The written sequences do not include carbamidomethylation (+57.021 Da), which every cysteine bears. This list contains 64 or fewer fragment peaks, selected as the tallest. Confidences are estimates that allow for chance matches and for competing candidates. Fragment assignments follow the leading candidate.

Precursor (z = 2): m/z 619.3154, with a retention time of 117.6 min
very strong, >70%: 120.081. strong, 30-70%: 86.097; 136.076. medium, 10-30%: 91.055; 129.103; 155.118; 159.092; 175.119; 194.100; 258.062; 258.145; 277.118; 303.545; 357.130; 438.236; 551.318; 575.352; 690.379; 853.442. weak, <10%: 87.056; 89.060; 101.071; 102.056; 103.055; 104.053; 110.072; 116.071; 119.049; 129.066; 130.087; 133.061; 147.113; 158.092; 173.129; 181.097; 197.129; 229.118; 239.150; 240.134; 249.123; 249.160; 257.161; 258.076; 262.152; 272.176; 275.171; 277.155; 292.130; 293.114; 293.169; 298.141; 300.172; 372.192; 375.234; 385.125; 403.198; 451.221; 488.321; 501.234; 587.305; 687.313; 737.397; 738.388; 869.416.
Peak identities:
86.097: Imm-L/I
101.071: Imm-Q
102.056: Imm-E
120.081: Imm-F
129.103: y1-18
130.087: y1-17
136.076: Imm-Y
147.113: y1
159.092: Imm-W
197.129: a2
249.123: internal FE-28
249.160: internal LY-28
257.161: y2-18
258.145: y2-17
272.176: internal WL-28
275.171: y2
277.118: internal FE
277.155: internal LY
292.130: internal YQ
300.172: internal WL
372.192: b3
438.236: y3
501.234: b4
551.318: y4
687.313: b5
737.397: y5
Interpretation: (pyro)-QIFEWLYQK
Match probability: 99%
Runners-up: n/a
Formula: C62H84N12O15
Calculated mass: 1236.6179 Da
Error: -1.3 ppm
Explained intensity: 55%
Bonds covered: 6 of 8
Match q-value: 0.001
Source protein: Probable dual-specificity RNA methyltransferase RlmN (rlmN, Q99UQ0)
Organism: Staphylococcus aureus
Observed mass: 1236.616 Da
Residues whose order the peaks leave open: Q1-F3

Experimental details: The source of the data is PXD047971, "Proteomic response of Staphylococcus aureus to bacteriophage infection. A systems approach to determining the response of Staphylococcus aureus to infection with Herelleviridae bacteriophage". The sample under study is from Staphylococcus aureus. Experimental condition: strain: SA191REV (sequence type 239); material: cells; medium: LB. Proteins were cut into peptides with trypsin. Source instrument: Q Exactive HF.